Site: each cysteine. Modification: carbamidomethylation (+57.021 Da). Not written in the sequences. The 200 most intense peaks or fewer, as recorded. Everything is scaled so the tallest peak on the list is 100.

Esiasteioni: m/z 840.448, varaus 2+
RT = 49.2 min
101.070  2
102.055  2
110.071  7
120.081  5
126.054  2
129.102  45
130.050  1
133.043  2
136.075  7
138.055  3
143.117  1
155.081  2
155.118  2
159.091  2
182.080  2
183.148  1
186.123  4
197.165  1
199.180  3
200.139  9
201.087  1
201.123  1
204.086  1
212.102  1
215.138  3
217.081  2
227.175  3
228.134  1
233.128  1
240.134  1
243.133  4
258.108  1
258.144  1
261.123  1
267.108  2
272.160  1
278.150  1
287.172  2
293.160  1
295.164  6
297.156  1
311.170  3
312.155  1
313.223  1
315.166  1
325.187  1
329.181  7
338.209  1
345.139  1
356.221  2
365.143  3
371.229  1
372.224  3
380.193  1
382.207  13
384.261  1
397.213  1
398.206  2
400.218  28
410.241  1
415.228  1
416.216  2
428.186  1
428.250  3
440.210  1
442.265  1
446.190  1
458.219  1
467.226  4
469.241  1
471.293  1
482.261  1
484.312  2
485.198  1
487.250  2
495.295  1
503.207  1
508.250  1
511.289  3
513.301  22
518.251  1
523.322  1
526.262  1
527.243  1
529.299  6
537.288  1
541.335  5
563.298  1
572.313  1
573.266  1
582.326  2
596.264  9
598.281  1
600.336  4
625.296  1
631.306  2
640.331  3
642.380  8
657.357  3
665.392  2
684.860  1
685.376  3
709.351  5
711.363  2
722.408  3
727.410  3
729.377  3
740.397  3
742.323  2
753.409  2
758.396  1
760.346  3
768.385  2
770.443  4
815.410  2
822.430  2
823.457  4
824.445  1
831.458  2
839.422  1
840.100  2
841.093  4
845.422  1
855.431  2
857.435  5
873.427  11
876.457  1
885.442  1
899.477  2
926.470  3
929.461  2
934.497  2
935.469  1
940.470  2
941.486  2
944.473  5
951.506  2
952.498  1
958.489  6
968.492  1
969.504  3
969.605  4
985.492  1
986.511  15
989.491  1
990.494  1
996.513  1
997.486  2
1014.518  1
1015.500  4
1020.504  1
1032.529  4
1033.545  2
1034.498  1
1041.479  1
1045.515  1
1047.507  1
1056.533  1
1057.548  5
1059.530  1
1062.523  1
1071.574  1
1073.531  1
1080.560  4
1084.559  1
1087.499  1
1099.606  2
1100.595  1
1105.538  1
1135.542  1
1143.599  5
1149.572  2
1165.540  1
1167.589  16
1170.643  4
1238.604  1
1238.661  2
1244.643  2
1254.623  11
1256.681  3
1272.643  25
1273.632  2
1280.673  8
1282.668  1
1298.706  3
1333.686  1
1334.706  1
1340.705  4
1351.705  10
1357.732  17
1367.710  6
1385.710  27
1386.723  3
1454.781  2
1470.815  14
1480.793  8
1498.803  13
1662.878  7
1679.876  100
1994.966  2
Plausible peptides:
1. (+42.01)-SAKAISEQTGKELLY | 99%
PTMs: acetylation on the N-terminus
Elemental formula: C74H122N18O26
Explained intensity: 56%
Protein: ATP-citrate synthase (Acly, Q91V92)
Taxon: Mus musculus
Observed mass: 1678.881 Da
Order not shown by the fragments: none
Fragment ions: {"182.080": "y1 +Y", "295.164": "y2 +L", "537.288": "y4 +EL", "665.392": "y5 +K", "722.408": "y6 +G", "823.457": "y7 +T", "951.506": "y8 +Q", "1080.560": "y9 +E", "1167.589": "y10 +S", "1280.673": "y11 +I", "1351.705": "y12 +A", "740.397": "y13²⁺ +K", "130.050": "b1 +(+42.01)-S", "201.087": "b2 +A", "329.181": "b3 +K", "400.218": "b4 +A", "513.301": "b5 +I", "600.336": "b6 +S", "729.377": "b7 +E", "857.435": "b8 +Q", "958.489": "b9 +T", "1015.500": "b10 +G", "508.250": "b10²⁺", "1143.599": "b11 +K", "1272.643": "b12 +E", "1385.710": "b13 +L", "1498.803": "b14 +L", "934.497": "y8-NH3", "1149.572": "y10-H2O", "1333.686": "y12-H2O", "311.170": "b3-H2O", "312.155": "b3-NH3", "382.207": "b4-H2O", "495.295": "b5-H2O", "582.326": "b6-H2O", "711.363": "b7-H2O", "940.470": "b9-H2O", "997.486": "b10-H2O", "563.298": "b11-H2O²⁺", "1254.623": "b12-H2O", "1367.710": "b13-H2O", "684.860": "b13-NH3²⁺", "1480.793": "b14-H2O", "102.055": "a1", "372.224": "a4", "1244.643": "a12", "1357.732": "a13", "1470.815": "a14", "1679.876": "parent", "272.160": "internal AIS", "287.172": "internal TGK", "297.156": "internal GKE-H2O", "313.223": "internal KAI", "315.166": "internal GKE", "345.139": "internal SEQ", "371.229": "internal KEL", "384.261": "internal AKAI", "415.228": "internal QTGK", "416.216": "internal TGKE", "428.250": "internal GKEL", "446.190": "internal SEQT", "484.312": "internal KELL", "101.070": "imm. Q", "136.075": "imm. Y", "1386.723": "b13 iso1"}

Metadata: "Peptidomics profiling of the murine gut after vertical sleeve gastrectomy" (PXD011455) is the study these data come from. The sample was prepared from Mus musculus. The sample: extract: 80% acetonitrile supernatant, HLB solid phase extraction, reduced and alkylated peptides. Undigested sample; no protease applied. Recorded on Q Exactive.